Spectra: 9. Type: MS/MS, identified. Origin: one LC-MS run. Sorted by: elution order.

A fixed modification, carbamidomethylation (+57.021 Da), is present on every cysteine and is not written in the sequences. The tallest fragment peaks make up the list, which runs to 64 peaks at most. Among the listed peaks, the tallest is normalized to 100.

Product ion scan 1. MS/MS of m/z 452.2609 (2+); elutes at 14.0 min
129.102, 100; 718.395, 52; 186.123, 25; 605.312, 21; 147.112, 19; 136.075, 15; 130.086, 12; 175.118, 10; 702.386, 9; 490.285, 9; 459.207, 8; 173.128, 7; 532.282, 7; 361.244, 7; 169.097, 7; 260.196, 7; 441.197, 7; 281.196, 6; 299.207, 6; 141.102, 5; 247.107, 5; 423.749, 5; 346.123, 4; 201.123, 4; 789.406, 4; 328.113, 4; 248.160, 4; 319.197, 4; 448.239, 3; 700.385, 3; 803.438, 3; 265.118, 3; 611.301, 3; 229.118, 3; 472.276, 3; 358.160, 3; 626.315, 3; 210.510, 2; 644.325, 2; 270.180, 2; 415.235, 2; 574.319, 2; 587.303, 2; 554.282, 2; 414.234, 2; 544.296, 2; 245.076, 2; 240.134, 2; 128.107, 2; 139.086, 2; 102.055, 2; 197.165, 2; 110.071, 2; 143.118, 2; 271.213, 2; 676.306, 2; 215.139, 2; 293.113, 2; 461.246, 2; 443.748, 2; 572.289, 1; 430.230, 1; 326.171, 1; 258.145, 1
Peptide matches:
#1 GKLDETLK (prob. 0.99)
Peak labels:
129.102, 100 y(1)-H2O; 718.395, 52 y(6); 186.123, 25 b(2); 605.312, 21 y(5); 147.112, 19 y(1); 136.075, 15 unassigned; 130.086, 12 y(1)-NH3; 175.118, 10 unassigned; 702.386, 9 unassigned; 490.285, 9 y(4); 459.207, 8 int LDET; 173.128, 7 unassigned; 532.282, 7 unassigned; 361.244, 7 y(3); 169.097, 7 b(2)-NH3; 260.196, 7 y(2); 441.197, 7 unassigned; 281.196, 6 b(3)-H2O; 299.207, 6 b(3); 141.102, 5 unassigned; 247.107, 5 unassigned; 423.749, 5 y(7)++; 346.123, 4 int DET; 201.123, 4 int LD-CO; 789.406, 4 unassigned; 328.113, 4 int DET-H2O; 248.160, 4 unassigned; 319.197, 4 unassigned; 448.239, 3 unassigned; 700.385, 3 y(6)-H2O; 803.438, 3 unassigned; 265.118, 3 unassigned; 611.301, 3 unassigned; 229.118, 3 int LD; 472.276, 3 y(4)-H2O; 358.160, 3 int LDE; 626.315, 3 b(6)-H2O; 210.510, 2 unassigned; 644.325, 2 b(6); 270.180, 2 unassigned; 415.235, 2 y(7)-NH3++; 574.319, 2 unassigned; 587.303, 2 y(5)-H2O; 554.282, 2 unassigned; 414.234, 2 b(4); 544.296, 2 unassigned; 245.076, 2 int DE; 240.134, 2 unassigned; 128.107, 2 unassigned; 139.086, 2 unassigned; 102.055, 2 immonium E; 197.165, 2 unassigned; 110.071, 2 unassigned; 143.118, 2 unassigned; 271.213, 2 a(3); 676.306, 2 unassigned; 215.139, 2 int TL; 293.113, 2 unassigned; 461.246, 2 unassigned; 443.748, 2 precursor-NH3++; 572.289, 1 unassigned; 430.230, 1 unassigned; 326.171, 1 unassigned; 258.145, 1 unassigned

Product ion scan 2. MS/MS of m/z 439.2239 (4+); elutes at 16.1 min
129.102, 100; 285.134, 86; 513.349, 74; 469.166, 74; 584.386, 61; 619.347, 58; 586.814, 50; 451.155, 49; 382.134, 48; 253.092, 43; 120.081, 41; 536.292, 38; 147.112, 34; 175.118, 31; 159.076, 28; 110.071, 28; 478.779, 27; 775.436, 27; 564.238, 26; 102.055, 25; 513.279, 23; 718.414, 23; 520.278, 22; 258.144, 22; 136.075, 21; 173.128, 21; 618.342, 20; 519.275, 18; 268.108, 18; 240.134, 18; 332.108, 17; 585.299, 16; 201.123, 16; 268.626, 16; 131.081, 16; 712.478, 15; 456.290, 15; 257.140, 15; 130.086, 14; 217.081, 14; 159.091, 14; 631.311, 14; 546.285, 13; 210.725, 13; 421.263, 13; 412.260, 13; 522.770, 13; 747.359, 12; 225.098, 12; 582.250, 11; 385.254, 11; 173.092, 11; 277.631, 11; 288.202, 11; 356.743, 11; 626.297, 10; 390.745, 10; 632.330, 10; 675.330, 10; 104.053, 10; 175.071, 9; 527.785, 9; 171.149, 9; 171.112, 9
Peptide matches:
#1 DHESITDDEKAPLRK (prob. 0.99)
Peak labels:
129.102, 100 y(1)-H2O; 285.134, 86 unassigned; 513.349, 74 y(4); 469.166, 74 b(4); 584.386, 61 y(5); 619.347, 58 unassigned; 586.814, 50 y(10)++; 451.155, 49 b(4)-H2O; 382.134, 48 b(3); 253.092, 43 b(2); 120.081, 41 unassigned; 536.292, 38 y(9)++; 147.112, 34 y(1); 175.118, 31 unassigned; 159.076, 28 unassigned; 110.071, 28 immonium H; 478.779, 27 y(8)++; 775.436, 27 unassigned; 564.238, 26 b(5)-H2O; 102.055, 25 immonium E; 513.279, 23 unassigned; 718.414, 23 unassigned; 520.278, 22 unassigned; 258.144, 22 int EK; 136.075, 21 unassigned; 173.128, 21 int SI-CO; 618.342, 20 unassigned; 519.275, 18 unassigned; 268.108, 18 unassigned; 240.134, 18 int EK-H2O; 332.108, 17 int TDD; 585.299, 16 unassigned; 201.123, 16 int SI; 268.626, 16 unassigned; 131.081, 16 unassigned; 712.478, 15 y(6); 456.290, 15 unassigned; 257.140, 15 unassigned; 130.086, 14 y(1)-NH3; 217.081, 14 int ES; 159.091, 14 unassigned; 631.311, 14 unassigned; 546.285, 13 unassigned; 210.725, 13 unassigned; 421.263, 13 y(7)++; 412.260, 13 y(7)-H2O++; 522.770, 13 unassigned; 747.359, 12 unassigned; 225.098, 12 a(2); 582.250, 11 b(5); 385.254, 11 unassigned; 173.092, 11 unassigned; 277.631, 11 unassigned; 288.202, 11 unassigned; 356.743, 11 y(6)++; 626.297, 10 unassigned; 390.745, 10 unassigned; 632.330, 10 unassigned; 675.330, 10 unassigned; 104.053, 10 unassigned; 175.071, 9 unassigned; 527.785, 9 unassigned; 171.149, 9 unassigned; 171.112, 9 unassigned

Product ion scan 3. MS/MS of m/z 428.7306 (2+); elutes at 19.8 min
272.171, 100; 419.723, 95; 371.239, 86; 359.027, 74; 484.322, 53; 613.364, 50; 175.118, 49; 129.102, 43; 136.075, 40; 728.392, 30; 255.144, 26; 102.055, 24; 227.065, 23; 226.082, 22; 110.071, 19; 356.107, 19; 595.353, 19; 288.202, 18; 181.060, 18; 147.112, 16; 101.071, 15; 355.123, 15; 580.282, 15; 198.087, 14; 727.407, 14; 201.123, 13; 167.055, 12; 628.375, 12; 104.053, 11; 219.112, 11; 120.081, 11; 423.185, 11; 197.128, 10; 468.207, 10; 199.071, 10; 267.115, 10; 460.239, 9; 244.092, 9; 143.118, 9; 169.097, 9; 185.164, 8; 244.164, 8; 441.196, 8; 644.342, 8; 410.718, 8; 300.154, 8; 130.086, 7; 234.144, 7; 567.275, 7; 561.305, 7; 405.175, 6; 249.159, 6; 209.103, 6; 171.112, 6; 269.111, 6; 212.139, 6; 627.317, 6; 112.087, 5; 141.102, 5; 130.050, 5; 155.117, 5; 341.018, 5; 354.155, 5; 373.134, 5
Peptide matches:
#1 QDEIVPR (prob. 0.99)
Peak labels:
272.171, 100 y(2); 419.723, 95 precursor-H2O++; 371.239, 86 y(3); 359.027, 74 unassigned; 484.322, 53 y(4); 613.364, 50 y(5); 175.118, 49 y(1); 129.102, 43 unassigned; 136.075, 40 unassigned; 728.392, 30 y(6); 255.144, 26 y(2)-NH3; 102.055, 24 immonium E; 227.065, 23 b(2)-NH3; 226.082, 22 b(2)-H2O; 110.071, 19 unassigned; 356.107, 19 b(3)-NH3; 595.353, 19 y(5)-H2O; 288.202, 18 unassigned; 181.060, 18 unassigned; 147.112, 16 unassigned; 101.071, 15 a(1); 355.123, 15 b(3)-H2O; 580.282, 15 unassigned; 198.087, 14 unassigned; 727.407, 14 unassigned; 201.123, 13 unassigned; 167.055, 12 unassigned; 628.375, 12 unassigned; 104.053, 11 unassigned; 219.112, 11 unassigned; 120.081, 11 unassigned; 423.185, 11 unassigned; 197.128, 10 int VP; 468.207, 10 b(4)-H2O; 199.071, 10 unassigned; 267.115, 10 unassigned; 460.239, 9 unassigned; 244.092, 9 b(2); 143.118, 9 unassigned; 169.097, 9 unassigned; 185.164, 8 unassigned; 244.164, 8 unassigned; 441.196, 8 unassigned; 644.342, 8 unassigned; 410.718, 8 unassigned; 300.154, 8 unassigned; 130.086, 7 unassigned; 234.144, 7 unassigned; 567.275, 7 b(5)-H2O; 561.305, 7 unassigned; 405.175, 6 unassigned; 249.159, 6 unassigned; 209.103, 6 unassigned; 171.112, 6 unassigned; 269.111, 6 unassigned; 212.139, 6 unassigned; 627.317, 6 unassigned; 112.087, 5 immonium R-NH3; 141.102, 5 unassigned; 130.050, 5 unassigned; 155.117, 5 unassigned; 341.018, 5 unassigned; 354.155, 5 unassigned; 373.134, 5 b(3)

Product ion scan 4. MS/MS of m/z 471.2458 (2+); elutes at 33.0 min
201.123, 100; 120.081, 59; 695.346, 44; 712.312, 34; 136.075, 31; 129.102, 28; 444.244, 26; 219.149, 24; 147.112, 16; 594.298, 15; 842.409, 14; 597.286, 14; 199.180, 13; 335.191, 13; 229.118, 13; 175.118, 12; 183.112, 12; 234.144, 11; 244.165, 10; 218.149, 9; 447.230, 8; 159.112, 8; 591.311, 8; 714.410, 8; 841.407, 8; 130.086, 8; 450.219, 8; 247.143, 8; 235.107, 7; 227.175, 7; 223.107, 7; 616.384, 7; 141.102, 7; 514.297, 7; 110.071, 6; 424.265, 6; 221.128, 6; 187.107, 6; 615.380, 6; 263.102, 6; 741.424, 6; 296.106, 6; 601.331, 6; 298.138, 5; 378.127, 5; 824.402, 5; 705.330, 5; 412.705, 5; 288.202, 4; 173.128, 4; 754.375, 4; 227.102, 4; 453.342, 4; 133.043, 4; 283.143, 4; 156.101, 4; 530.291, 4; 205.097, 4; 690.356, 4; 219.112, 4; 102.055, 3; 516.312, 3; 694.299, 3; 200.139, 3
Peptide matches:
#1 VFTFNSAR (prob. 0.99)
Peak labels:
201.123, 100 unassigned; 120.081, 59 immonium F; 695.346, 44 y(6); 712.312, 34 unassigned; 136.075, 31 unassigned; 129.102, 28 unassigned; 444.244, 26 unassigned; 219.149, 24 a(2); 147.112, 16 unassigned; 594.298, 15 y(5); 842.409, 14 y(7); 597.286, 14 unassigned; 199.180, 13 unassigned; 335.191, 13 unassigned; 229.118, 13 unassigned; 175.118, 12 y(1); 183.112, 12 unassigned; 234.144, 11 unassigned; 244.165, 10 unassigned; 218.149, 9 unassigned; 447.230, 8 y(4); 159.112, 8 unassigned; 591.311, 8 unassigned; 714.410, 8 unassigned; 841.407, 8 unassigned; 130.086, 8 unassigned; 450.219, 8 unassigned; 247.143, 8 b(2); 235.107, 7 unassigned; 227.175, 7 unassigned; 223.107, 7 unassigned; 616.384, 7 unassigned; 141.102, 7 unassigned; 514.297, 7 unassigned; 110.071, 6 unassigned; 424.265, 6 unassigned; 221.128, 6 unassigned; 187.107, 6 unassigned; 615.380, 6 unassigned; 263.102, 6 unassigned; 741.424, 6 unassigned; 296.106, 6 unassigned; 601.331, 6 unassigned; 298.138, 5 unassigned; 378.127, 5 unassigned; 824.402, 5 y(7)-H2O; 705.330, 5 unassigned; 412.705, 5 y(7)-H2O++; 288.202, 4 unassigned; 173.128, 4 unassigned; 754.375, 4 unassigned; 227.102, 4 unassigned; 453.342, 4 unassigned; 133.043, 4 unassigned; 283.143, 4 unassigned; 156.101, 4 unassigned; 530.291, 4 unassigned; 205.097, 4 unassigned; 690.356, 4 unassigned; 219.112, 4 unassigned; 102.055, 3 unassigned; 516.312, 3 unassigned; 694.299, 3 unassigned; 200.139, 3 unassigned

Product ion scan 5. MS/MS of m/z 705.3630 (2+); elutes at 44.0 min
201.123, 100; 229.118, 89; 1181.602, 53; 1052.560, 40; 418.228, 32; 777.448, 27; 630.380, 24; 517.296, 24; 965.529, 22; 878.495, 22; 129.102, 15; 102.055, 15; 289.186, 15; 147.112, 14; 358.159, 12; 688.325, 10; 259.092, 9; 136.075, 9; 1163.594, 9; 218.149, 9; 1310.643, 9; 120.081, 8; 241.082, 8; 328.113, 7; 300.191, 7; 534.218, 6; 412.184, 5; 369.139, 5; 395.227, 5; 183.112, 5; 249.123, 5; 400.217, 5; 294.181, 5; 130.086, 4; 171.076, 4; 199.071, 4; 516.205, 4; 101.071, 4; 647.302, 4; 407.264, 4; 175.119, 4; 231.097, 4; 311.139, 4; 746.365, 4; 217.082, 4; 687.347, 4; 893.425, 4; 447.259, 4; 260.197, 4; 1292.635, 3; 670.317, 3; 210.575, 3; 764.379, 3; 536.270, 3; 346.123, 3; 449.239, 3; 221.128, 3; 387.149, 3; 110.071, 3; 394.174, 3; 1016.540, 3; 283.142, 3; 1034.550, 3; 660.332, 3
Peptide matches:
#1 VEESSTFLVEAAK (prob. 0.99)
Peak labels:
201.123, 100 a(2); 229.118, 89 b(2); 1181.602, 53 y(11); 1052.560, 40 y(10); 418.228, 32 y(4); 777.448, 27 y(7); 630.380, 24 y(6); 517.296, 24 y(5); 965.529, 22 y(9); 878.495, 22 y(8); 129.102, 15 y(1)-H2O; 102.055, 15 immonium E; 289.186, 15 y(3); 147.112, 14 y(1); 358.159, 12 b(3); 688.325, 10 unassigned; 259.092, 9 int EE; 136.075, 9 unassigned; 1163.594, 9 y(11)-H2O; 218.149, 9 y(2); 1310.643, 9 y(12); 120.081, 8 immonium F; 241.082, 8 int EE-H2O; 328.113, 7 int EES-H2O; 300.191, 7 unassigned; 534.218, 6 unassigned; 412.184, 5 unassigned; 369.139, 5 unassigned; 395.227, 5 unassigned; 183.112, 5 unassigned; 249.123, 5 int TF; 400.217, 5 y(4)-H2O; 294.181, 5 unassigned; 130.086, 4 y(1)-NH3; 171.076, 4 unassigned; 199.071, 4 int ES-H2O; 516.205, 4 unassigned; 101.071, 4 unassigned; 647.302, 4 unassigned; 407.264, 4 unassigned; 175.119, 4 unassigned; 231.097, 4 int EE-CO; 311.139, 4 unassigned; 746.365, 4 unassigned; 217.082, 4 int ES; 687.347, 4 unassigned; 893.425, 4 b(8); 447.259, 4 unassigned; 260.197, 4 unassigned; 1292.635, 3 y(12)-H2O; 670.317, 3 unassigned; 210.575, 3 unassigned; 764.379, 3 unassigned; 536.270, 3 unassigned; 346.123, 3 int EES; 449.239, 3 int STFL; 221.128, 3 int TF-CO; 387.149, 3 unassigned; 110.071, 3 unassigned; 394.174, 3 unassigned; 1016.540, 3 unassigned; 283.142, 3 unassigned; 1034.550, 3 y(10)-H2O; 660.332, 3 unassigned

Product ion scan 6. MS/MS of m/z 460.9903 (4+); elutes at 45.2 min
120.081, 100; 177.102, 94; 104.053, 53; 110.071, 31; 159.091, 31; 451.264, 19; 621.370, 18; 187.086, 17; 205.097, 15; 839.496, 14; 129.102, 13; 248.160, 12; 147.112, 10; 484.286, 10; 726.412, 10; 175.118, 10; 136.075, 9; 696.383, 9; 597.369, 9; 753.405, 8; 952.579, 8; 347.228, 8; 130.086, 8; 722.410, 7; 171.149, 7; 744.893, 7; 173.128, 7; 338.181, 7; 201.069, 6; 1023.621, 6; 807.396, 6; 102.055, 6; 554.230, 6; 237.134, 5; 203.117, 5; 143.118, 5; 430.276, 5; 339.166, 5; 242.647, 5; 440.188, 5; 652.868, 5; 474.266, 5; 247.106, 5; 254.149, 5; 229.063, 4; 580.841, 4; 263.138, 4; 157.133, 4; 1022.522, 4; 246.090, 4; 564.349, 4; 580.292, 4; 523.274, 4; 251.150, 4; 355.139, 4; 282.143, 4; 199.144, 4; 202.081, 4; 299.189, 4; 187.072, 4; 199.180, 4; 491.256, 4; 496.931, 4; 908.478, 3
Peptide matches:
#1 GFMNSSGHAILEIHVTK (prob. 0.99)
Peak labels:
120.081, 100 immonium F; 177.102, 94 a(2); 104.053, 53 immonium M; 110.071, 31 immonium H; 159.091, 31 unassigned; 451.264, 19 int IHVT; 621.370, 18 unassigned; 187.086, 17 b(2)-H2O; 205.097, 15 b(2); 839.496, 14 y(7); 129.102, 13 y(1)-H2O; 248.160, 12 y(2); 147.112, 10 y(1); 484.286, 10 y(4); 726.412, 10 y(6); 175.118, 10 unassigned; 136.075, 9 unassigned; 696.383, 9 y(13)++; 597.369, 9 y(5); 753.405, 8 y(14)++; 952.579, 8 y(8); 347.228, 8 y(3); 130.086, 8 y(1)-NH3; 722.410, 7 unassigned; 171.149, 7 unassigned; 744.893, 7 y(14)-NH3++; 173.128, 7 unassigned; 338.181, 7 int HVT; 201.069, 6 unassigned; 1023.621, 6 y(9); 807.396, 6 unassigned; 102.055, 6 immonium E; 554.230, 6 unassigned; 237.134, 5 int HV; 203.117, 5 unassigned; 143.118, 5 unassigned; 430.276, 5 unassigned; 339.166, 5 unassigned; 242.647, 5 y(4)++; 440.188, 5 unassigned; 652.868, 5 y(12)++; 474.266, 5 unassigned; 247.106, 5 unassigned; 254.149, 5 unassigned; 229.063, 4 unassigned; 580.841, 4 y(10)++; 263.138, 4 unassigned; 157.133, 4 unassigned; 1022.522, 4 unassigned; 246.090, 4 int MN; 564.349, 4 unassigned; 580.292, 4 unassigned; 523.274, 4 unassigned; 251.150, 4 int IH; 355.139, 4 unassigned; 282.143, 4 unassigned; 199.144, 4 unassigned; 202.081, 4 int NS; 299.189, 4 y(5)++; 187.072, 4 unassigned; 199.180, 4 unassigned; 491.256, 4 unassigned; 496.931, 4 unassigned; 908.478, 3 unassigned

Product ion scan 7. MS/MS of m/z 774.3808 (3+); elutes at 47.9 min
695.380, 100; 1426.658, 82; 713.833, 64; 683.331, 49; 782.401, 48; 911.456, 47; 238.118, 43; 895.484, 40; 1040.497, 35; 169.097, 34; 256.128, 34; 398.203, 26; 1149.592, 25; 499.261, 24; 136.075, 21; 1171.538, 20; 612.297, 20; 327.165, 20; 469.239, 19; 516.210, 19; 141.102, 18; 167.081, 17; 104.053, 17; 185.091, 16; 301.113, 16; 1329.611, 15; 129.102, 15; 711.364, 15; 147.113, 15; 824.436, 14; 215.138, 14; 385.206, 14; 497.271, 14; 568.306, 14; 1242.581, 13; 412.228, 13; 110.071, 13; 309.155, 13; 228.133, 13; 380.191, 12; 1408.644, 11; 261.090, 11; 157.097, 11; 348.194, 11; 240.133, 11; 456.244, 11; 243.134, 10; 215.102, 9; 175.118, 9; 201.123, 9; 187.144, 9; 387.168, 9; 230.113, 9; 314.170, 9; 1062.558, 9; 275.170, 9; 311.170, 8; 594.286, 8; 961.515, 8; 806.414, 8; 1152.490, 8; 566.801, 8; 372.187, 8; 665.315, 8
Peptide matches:
#1 APASAAVDVIPSAMESEPVSHQK (prob. 0.90)
Peak labels:
695.380, 100 y(6); 1426.658, 82 y(13); 713.833, 64 y(13)++; 683.331, 49 b(8); 782.401, 48 b(9); 911.456, 47 y(8); 238.118, 43 int PAS-H2O; 895.484, 40 b(10); 1040.497, 35 y(9); 169.097, 34 b(2); 256.128, 34 int PAS; 398.203, 26 b(5); 1149.592, 25 unassigned; 499.261, 24 y(4); 136.075, 21 unassigned; 1171.538, 20 y(10); 612.297, 20 unassigned; 327.165, 20 b(4); 469.239, 19 b(6); 516.210, 19 int PSAME; 141.102, 18 a(2); 167.081, 17 int PS-H2O; 104.053, 17 immonium M; 185.091, 16 int PS; 301.113, 16 unassigned; 1329.611, 15 y(12); 129.102, 15 y(1)-H2O; 711.364, 15 unassigned; 147.113, 15 y(1); 824.436, 14 unassigned; 215.138, 14 unassigned; 385.206, 14 int AVDV; 497.271, 14 int PASAAV; 568.306, 14 b(7); 1242.581, 13 y(11); 412.228, 13 y(3); 110.071, 13 immonium H; 309.155, 13 b(4)-H2O; 228.133, 13 unassigned; 380.191, 12 b(5)-H2O; 1408.644, 11 y(13)-H2O; 261.090, 11 int ME; 157.097, 11 int PS-CO; 348.194, 11 y(6)++; 240.133, 11 b(3); 456.244, 11 unassigned; 243.134, 10 unassigned; 215.102, 9 int VD; 175.118, 9 unassigned; 201.123, 9 unassigned; 187.144, 9 unassigned; 387.168, 9 int PSAM; 230.113, 9 int ASA; 314.170, 9 int VDV; 1062.558, 9 unassigned; 275.170, 9 y(2); 311.170, 8 unassigned; 594.286, 8 unassigned; 961.515, 8 unassigned; 806.414, 8 y(7)-H2O; 1152.490, 8 unassigned; 566.801, 8 unassigned; 372.187, 8 unassigned; 665.315, 8 unassigned

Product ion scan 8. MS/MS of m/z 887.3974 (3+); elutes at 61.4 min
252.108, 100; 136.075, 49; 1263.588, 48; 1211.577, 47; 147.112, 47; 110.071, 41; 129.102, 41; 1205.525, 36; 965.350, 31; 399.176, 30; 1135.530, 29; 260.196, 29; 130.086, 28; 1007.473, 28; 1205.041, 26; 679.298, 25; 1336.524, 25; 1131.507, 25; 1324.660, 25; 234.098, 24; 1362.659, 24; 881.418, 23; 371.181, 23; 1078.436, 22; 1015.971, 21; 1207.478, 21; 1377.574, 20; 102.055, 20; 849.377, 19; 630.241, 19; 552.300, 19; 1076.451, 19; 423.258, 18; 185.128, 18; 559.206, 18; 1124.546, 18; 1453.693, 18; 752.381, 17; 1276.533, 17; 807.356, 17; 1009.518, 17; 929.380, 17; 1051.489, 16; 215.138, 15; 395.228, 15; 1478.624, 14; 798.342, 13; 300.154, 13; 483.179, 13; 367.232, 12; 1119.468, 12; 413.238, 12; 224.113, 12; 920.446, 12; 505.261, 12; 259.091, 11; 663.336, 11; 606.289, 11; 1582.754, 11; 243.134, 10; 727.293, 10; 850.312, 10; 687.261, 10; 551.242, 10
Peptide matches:
#1 GGHFCAGYDLEELSDKEAEEYLK (prob. 0.99)
Peak labels:
252.108, 100 b(3); 136.075, 49 immonium Y; 1263.588, 48 unassigned; 1211.577, 47 y(10); 147.112, 47 y(1); 110.071, 41 immonium H; 129.102, 41 y(1)-H2O; 1205.525, 36 unassigned; 965.350, 31 b(9); 399.176, 30 b(4); 1135.530, 29 unassigned; 260.196, 29 y(2); 130.086, 28 y(1)-NH3; 1007.473, 28 unassigned; 1205.041, 26 y(20)++; 679.298, 25 unassigned; 1336.524, 25 b(12); 1131.507, 25 y(19)++; 1324.660, 25 y(11); 234.098, 24 b(3)-H2O; 1362.659, 24 unassigned; 881.418, 23 y(7); 371.181, 23 a(4); 1078.436, 22 b(10); 1015.971, 21 y(17)++; 1207.478, 21 b(11); 1377.574, 20 unassigned; 102.055, 20 immonium E; 849.377, 19 y(21)+++; 630.241, 19 b(6); 552.300, 19 y(4); 1076.451, 19 unassigned; 423.258, 18 y(3); 185.128, 18 unassigned; 559.206, 18 b(5); 1124.546, 18 y(9); 1453.693, 18 y(12); 752.381, 17 y(6); 1276.533, 17 unassigned; 807.356, 17 unassigned; 1009.518, 17 y(8); 929.380, 17 unassigned; 1051.489, 16 y(18)++; 215.138, 15 int LE-CO; 395.228, 15 unassigned; 1478.624, 14 unassigned; 798.342, 13 unassigned; 300.154, 13 unassigned; 483.179, 13 b(9)++; 367.232, 12 unassigned; 1119.468, 12 b(20)++; 413.238, 12 unassigned; 224.113, 12 a(3); 920.446, 12 unassigned; 505.261, 12 y(8)++; 259.091, 11 int EE; 663.336, 11 y(5)-H2O; 606.289, 11 y(10)++; 1582.754, 11 y(13); 243.134, 10 int LE; 727.293, 10 unassigned; 850.312, 10 unassigned; 687.261, 10 b(7); 551.242, 10 unassigned

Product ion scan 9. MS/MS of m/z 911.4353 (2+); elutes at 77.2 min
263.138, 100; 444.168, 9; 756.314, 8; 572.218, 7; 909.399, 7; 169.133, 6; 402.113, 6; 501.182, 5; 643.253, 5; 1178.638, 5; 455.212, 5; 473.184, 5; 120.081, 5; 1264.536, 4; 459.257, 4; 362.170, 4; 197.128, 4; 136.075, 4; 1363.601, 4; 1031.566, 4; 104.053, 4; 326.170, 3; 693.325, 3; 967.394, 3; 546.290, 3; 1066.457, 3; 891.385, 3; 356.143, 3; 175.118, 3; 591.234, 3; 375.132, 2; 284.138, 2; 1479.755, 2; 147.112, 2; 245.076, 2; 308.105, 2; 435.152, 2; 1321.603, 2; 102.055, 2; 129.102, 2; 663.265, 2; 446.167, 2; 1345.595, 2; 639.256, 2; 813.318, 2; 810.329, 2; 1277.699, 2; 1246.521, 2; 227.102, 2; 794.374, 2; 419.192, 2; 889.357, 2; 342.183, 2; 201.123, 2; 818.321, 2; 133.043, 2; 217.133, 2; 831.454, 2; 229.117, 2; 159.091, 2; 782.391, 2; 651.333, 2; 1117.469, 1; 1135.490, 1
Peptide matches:
#1 VFDLAM[Oxidation]TDPEEVPVPF (prob. 0.99)
Peak labels:
263.138, 100 y(2); 444.168, 9 unassigned; 756.314, 8 unassigned; 572.218, 7 unassigned; 909.399, 7 b(8); 169.133, 6 int VP-CO; 402.113, 6 unassigned; 501.182, 5 unassigned; 643.253, 5 unassigned; 1178.638, 5 unassigned; 455.212, 5 int PEEV; 473.184, 5 unassigned; 120.081, 5 immonium F; 1264.536, 4 b(11); 459.257, 4 y(4); 362.170, 4 b(3); 197.128, 4 int VP; 136.075, 4 unassigned; 1363.601, 4 b(12); 1031.566, 4 unassigned; 104.053, 4 immonium M; 326.170, 3 int EVP; 693.325, 3 b(6); 967.394, 3 unassigned; 546.290, 3 b(5); 1066.457, 3 unassigned; 891.385, 3 b(8)-H2O; 356.143, 3 int PEE; 175.118, 3 unassigned; 591.234, 3 unassigned; 375.132, 2 unassigned; 284.138, 2 unassigned; 1479.755, 2 unassigned; 147.112, 2 unassigned; 245.076, 2 unassigned; 308.105, 2 unassigned; 435.152, 2 int AM[Oxidation]TD; 1321.603, 2 unassigned; 102.055, 2 immonium E; 129.102, 2 unassigned; 663.265, 2 unassigned; 446.167, 2 unassigned; 1345.595, 2 b(12)-H2O; 639.256, 2 unassigned; 813.318, 2 unassigned; 810.329, 2 unassigned; 1277.699, 2 unassigned; 1246.521, 2 b(11)-H2O; 227.102, 2 int PE; 794.374, 2 b(7); 419.192, 2 unassigned; 889.357, 2 unassigned; 342.183, 2 unassigned; 201.123, 2 int DL-CO; 818.321, 2 unassigned; 133.043, 2 unassigned; 217.133, 2 unassigned; 831.454, 2 unassigned; 229.117, 2 int DL; 159.091, 2 unassigned; 782.391, 2 unassigned; 651.333, 2 int PEEVPV; 1117.469, 1 unassigned; 1135.490, 1 b(10)

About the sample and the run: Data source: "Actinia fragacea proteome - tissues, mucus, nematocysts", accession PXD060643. In terms of species, the sample is from Actinia fragacea. The sample: material: nematocysts; extract: SDT buffer protein extract, trypsin digest. Cleaved with trypsin. Acquisition was done on Q Exactive HF.